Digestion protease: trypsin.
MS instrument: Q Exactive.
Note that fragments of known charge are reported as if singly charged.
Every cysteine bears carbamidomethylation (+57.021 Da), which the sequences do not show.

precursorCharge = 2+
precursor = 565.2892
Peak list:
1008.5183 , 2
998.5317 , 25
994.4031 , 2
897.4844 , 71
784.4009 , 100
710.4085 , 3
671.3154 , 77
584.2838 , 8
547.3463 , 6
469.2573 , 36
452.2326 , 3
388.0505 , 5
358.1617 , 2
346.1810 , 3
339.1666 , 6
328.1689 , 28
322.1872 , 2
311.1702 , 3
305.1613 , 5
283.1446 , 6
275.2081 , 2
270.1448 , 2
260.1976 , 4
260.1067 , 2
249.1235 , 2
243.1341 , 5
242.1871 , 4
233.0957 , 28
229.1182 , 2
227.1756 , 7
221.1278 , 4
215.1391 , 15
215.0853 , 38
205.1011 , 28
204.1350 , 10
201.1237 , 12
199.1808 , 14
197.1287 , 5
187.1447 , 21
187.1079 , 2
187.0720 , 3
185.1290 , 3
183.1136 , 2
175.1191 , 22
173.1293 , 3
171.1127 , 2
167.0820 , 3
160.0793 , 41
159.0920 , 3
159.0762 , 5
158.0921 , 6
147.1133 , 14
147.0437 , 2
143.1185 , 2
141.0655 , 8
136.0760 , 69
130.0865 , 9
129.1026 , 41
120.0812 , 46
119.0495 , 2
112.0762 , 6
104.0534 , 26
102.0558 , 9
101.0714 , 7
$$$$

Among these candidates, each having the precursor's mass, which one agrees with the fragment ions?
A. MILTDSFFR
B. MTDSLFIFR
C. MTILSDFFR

MTILSDFFR, choice C. Number of matched b and y ions: 5 for A, 5 for B and 10 for C.

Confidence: confident
Fragment matches:
y1	175.12
y2	322.19
y3	469.26
y4	584.28
y5	671.32
y6	784.40
y7	897.48
y8	998.53
b2	233.10
b3	346.18
y1-NH3	158.09
y2-NH3	305.16
y3-NH3	452.23
b2-H2O	215.09
b3-H2O	328.17
a2	205.10
internal-LS-CO	173.13
internal-LS-H2O	183.11
internal-TI-CO	187.14
internal-TI-H2O	197.13
internal-IL-CO	199.18
internal-LS	201.12
internal-TI	215.14
internal-IL	227.18
immonium M	104.05
immonium F	120.08